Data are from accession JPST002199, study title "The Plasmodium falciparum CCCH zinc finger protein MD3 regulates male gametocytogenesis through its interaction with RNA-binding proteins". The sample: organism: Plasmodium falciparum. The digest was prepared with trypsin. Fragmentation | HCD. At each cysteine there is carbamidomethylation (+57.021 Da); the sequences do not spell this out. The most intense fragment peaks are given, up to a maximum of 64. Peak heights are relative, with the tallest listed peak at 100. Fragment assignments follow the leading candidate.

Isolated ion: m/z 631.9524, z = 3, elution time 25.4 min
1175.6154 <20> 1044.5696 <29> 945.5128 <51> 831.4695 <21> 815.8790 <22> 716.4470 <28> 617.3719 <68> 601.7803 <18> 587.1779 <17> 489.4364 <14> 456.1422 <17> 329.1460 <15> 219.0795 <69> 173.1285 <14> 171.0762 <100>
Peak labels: 617.37 = y5; 716.45 = y6 +V; 831.47 = y7 +D; 945.51 = y8 +N; 1044.57 = y9 +V; 1175.62 = y10 +M; 815.88 = y14-NH3^2; 587.18 = b5-H2O; 219.08 = a2; 329.15 = VND internal
Possible peptides:
1. DMQDDNMVNDVSINRK: highly likely, 90%
Mods: none; Theoretical neutral mass: 1892.8357 Da; Mass error: -0.2 ppm; Explained intensity: 68%; Bonds covered: 6 of 15; Neutral mass: 1892.835 Da